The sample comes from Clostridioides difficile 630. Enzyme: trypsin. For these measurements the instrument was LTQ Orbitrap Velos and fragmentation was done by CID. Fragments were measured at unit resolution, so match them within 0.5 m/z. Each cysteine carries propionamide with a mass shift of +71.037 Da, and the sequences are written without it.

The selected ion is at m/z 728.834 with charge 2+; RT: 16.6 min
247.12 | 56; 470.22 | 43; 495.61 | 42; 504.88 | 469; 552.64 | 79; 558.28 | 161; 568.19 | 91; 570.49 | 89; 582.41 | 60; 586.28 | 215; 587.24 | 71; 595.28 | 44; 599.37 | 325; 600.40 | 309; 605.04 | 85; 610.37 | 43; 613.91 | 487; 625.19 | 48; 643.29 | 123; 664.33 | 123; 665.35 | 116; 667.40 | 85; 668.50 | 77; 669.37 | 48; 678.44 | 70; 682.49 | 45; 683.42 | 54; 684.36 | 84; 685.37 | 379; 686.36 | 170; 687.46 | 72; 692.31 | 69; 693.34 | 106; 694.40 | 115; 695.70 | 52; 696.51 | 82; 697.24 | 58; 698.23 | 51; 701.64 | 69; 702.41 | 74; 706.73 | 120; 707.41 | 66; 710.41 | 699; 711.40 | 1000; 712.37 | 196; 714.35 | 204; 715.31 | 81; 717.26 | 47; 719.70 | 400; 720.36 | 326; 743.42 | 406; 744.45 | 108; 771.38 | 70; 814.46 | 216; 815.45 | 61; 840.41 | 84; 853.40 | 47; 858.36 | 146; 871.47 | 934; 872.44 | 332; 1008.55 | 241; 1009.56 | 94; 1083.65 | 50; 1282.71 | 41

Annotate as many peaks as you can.
504.88 y10++, 558.28 a5+, 568.19 b5-H2O+, 570.49 y11++, 582.41 y5-NH3+, 586.28 b5+, 587.24 b5+ isotope, 599.37 y5+, 605.04 y12-H2O++, 613.91 y12++, 625.19 b6-H2O+, 643.29 b6+, 678.44 y13++, 686.36 y6+, 687.46 y6+ isotope, 714.35 b7+, 715.31 b7+ isotope, 719.70 p-H2O++, 743.42 y7+, 744.45 y7+ isotope, 771.38 b8+, 814.46 y8+, 815.45 y8+ isotope, 840.41 b9-H2O+, 853.40 y9-H2O+, 858.36 b9+, 871.47 y9+, 872.44 y9+ isotope, 1008.55 y10+, 1009.56 y10+ isotope, 1282.71 b13+

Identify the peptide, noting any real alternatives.
TESMHGAGSPQAQR, probability 99%

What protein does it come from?
Gamma-aminobutyrate metabolism dehydratase/isomerase [includes: 4-hydroxybutyryl-coa dehydratase vinylacetyl-coa-delta-isomerase] (abfD, Q185L4), residues 455 to 468.

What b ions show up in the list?
b5, b6, b7, b8, b9 and b13.

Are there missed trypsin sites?
Missed sites: 0.